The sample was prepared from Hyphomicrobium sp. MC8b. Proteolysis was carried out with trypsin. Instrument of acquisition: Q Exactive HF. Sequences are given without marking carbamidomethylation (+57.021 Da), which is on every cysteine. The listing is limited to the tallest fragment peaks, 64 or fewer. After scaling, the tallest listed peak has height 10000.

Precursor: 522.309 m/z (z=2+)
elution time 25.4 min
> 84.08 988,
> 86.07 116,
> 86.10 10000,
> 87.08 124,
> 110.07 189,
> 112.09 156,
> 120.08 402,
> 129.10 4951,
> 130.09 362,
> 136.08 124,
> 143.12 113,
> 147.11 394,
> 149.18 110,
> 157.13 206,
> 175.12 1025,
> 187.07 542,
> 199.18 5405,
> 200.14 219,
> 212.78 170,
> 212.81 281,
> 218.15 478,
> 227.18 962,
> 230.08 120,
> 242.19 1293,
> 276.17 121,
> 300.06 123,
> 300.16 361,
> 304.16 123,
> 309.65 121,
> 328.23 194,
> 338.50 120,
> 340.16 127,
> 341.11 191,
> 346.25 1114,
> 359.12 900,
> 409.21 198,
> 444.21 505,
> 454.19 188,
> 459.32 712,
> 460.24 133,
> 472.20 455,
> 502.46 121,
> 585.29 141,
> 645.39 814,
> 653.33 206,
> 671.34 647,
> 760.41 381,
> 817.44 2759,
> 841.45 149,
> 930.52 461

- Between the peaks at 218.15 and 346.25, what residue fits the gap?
  Spacing 128.10 -> lysine (K), residue mass 128.09.

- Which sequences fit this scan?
  * LLGDGEIKAK: secure

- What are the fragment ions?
  immonium K-17 at 84.08, immonium L/I at 86.10, y1-18 at 129.10, y1-17 at 130.09, y1 at 147.11, internal GE at 187.07, a2 at 199.18, y2-18 at 200.14, y2 at 218.15, b2 at 227.18, internal GDG at 230.08, internal IK at 242.19, internal GEI at 300.16, y3-18 at 328.23, y3 at 346.25, internal GDGE at 359.12, y4 at 459.32, b6 at 585.29, y6 at 645.39, y7 at 760.41, y8 at 817.44, y9 at 930.52

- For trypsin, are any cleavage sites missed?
  1, located after K8.

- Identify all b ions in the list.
  b2 and b6.

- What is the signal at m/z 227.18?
  The peak at m/z 227.18 is the ion b2, which here means the first 2 residues (LL), charge 1+.